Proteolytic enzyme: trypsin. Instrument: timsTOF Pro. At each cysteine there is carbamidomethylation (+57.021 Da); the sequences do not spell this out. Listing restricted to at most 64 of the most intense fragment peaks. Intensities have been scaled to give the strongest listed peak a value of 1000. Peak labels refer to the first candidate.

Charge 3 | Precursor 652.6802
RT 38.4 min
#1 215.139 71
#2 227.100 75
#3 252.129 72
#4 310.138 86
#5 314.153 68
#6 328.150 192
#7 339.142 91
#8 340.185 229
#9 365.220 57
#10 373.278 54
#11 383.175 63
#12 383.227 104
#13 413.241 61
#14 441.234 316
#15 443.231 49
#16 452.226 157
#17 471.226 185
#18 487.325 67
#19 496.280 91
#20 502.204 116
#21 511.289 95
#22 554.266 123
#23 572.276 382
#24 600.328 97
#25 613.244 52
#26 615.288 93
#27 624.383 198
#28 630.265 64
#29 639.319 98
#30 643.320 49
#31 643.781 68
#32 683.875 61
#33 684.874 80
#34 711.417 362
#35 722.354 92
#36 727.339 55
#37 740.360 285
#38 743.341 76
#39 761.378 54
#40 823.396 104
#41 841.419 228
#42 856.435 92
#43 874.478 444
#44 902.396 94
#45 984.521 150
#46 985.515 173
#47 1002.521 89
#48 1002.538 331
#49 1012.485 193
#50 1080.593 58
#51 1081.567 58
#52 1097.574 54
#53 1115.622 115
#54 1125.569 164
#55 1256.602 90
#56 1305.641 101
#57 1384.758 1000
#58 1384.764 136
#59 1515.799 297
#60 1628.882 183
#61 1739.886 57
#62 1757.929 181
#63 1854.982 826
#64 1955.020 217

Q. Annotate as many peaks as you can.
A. 1384.76 = y12; 1854.98 = y16; 874.48 = y7; 572.28 = b5; 711.42 = y6; 1002.54 = y8; 441.23 = b4; 1515.80 = y13; 740.36 = b7; 340.19 = int PEL; 841.42 = b8; 624.38 = y5; 328.15 = b3; 471.23 = int PELM; 1628.88 = y14; 1757.93 = y15; 985.52 = y8-NH3; 452.23 = int SHNI; 984.52 = y8-H2O; 554.27 = b5-H2O; 502.20 = int YSHN; 1115.62 = y9; 383.23 = int PATL; 823.40 = b8-H2O; 639.32 = int PELMPA; 600.33 = y10-NH3²⁺; 511.29 = int PATLQ; 722.35 = b7-H2O; 339.14 = int SHN; 310.14 = b3-H2O; 215.14 = int TL; 487.33 = y4; 413.24 = a4; 683.88 = y12-H2O²⁺; 373.28 = y3

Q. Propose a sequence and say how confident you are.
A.
1) TPELMPATLQYSHNILK (99%)

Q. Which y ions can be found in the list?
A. y3, y4, y5, y6, y7, y8, y9, y12, y13, y14, y15 and y16.

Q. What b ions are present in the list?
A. b3, b4, b5, b7 and b8.

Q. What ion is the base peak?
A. The peak at m/z 1384.758 belongs to y12, i.e. the last 12 residues (PATLQYSHNILK), charge 1+.